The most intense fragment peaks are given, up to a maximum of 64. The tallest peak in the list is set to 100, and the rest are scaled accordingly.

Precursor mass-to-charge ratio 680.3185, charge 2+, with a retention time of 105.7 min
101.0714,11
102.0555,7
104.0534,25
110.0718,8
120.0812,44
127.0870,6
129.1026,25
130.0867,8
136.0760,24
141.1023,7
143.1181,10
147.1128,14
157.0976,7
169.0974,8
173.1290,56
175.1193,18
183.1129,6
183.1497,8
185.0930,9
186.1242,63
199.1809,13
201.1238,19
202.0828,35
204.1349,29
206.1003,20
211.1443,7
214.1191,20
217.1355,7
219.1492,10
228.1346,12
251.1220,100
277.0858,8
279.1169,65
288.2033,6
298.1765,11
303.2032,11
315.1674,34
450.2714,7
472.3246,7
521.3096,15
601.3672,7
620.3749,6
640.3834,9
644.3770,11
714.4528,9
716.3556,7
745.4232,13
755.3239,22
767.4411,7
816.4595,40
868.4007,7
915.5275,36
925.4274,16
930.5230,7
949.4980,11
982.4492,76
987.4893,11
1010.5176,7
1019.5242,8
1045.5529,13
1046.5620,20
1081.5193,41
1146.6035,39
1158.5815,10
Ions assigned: 251.1220: a2+ | 982.4492: y9+ | 279.1169: b2+ | 120.0812: immonium F | 1081.5193: y10+ | 315.1674: internal-GGLS | 129.1026: y1-H2O+ | 104.0534: immonium M | 755.3239: y6+ | 214.1191: internal-VGG | 925.4274: y8+ | 147.1128: y1+ | 228.1346: internal-GGL | 130.0867: y1-NH3+ | 868.4007: y7+
Hits:
  MFVGGLSW[+31.9898]DTSK (moderate, 80%)

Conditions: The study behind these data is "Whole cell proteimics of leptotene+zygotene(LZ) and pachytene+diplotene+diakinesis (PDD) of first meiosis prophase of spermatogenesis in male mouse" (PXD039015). Origin (species): Mus musculus. FACS-sorted germ cells lysed in 5% SDS, reduced, alkylated, trypsin digested on S-Trap, StageTip desalted; nanoLC C18 120-min gradient, Q Exactive Plus data-dependent HCD top15, label-free quantification. Protein digestion was performed with trypsin. Instrument: Q Exactive Plus, HCD.